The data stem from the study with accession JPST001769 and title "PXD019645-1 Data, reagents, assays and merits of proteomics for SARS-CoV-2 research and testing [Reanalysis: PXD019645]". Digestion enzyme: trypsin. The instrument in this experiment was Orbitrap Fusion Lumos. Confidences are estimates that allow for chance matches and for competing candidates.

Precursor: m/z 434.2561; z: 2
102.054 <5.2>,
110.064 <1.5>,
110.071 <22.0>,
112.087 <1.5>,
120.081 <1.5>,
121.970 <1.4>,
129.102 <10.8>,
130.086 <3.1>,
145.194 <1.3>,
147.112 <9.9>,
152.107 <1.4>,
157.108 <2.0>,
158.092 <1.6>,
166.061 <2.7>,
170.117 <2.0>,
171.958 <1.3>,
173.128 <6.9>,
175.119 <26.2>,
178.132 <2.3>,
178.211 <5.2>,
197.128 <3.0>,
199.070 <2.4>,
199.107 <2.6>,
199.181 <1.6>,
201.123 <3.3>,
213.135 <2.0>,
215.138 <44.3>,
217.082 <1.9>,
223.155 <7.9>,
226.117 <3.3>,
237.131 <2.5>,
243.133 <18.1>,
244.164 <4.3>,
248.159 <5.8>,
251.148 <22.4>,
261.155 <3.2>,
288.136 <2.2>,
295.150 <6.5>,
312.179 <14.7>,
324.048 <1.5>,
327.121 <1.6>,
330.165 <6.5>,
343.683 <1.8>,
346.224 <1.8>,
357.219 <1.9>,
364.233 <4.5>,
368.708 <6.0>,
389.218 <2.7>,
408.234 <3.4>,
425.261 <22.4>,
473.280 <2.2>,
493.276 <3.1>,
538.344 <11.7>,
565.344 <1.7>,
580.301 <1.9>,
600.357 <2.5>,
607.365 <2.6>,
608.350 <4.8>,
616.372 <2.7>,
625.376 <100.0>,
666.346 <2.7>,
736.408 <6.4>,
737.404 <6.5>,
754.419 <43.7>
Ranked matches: {"LESILHR": 0.55, "LESLLHR": 0.35, "LESLIHR": 0.10}
The sequence fits with Ile and with Leu.
What each peak is under the best match: imm. E at 102.054 | imm. H at 110.071 | imm. R-NH3 at 112.087 | y1-H2O at 157.108 | y1-NH3 at 158.092 | int. SI-CO at 173.128 | y1 at 175.119 | int. ES-H2O at 199.070 | int. SI at 201.123 | a2 at 215.138 | int. ES at 217.082 | int. LH-CO at 223.155 | b2 at 243.133 | int. LH at 251.148 | y2-NH3 at 295.150 | y2 at 312.179 | b3 at 330.165 | int. ILH at 364.233 | y6-H2O++ at 368.708 | y3-NH3 at 408.234 | y3 at 425.261 | y4 at 538.344 | y5-H2O at 607.365 | y5-NH3 at 608.350 | y5 at 625.376 | y6-H2O at 736.408 | y6 at 754.419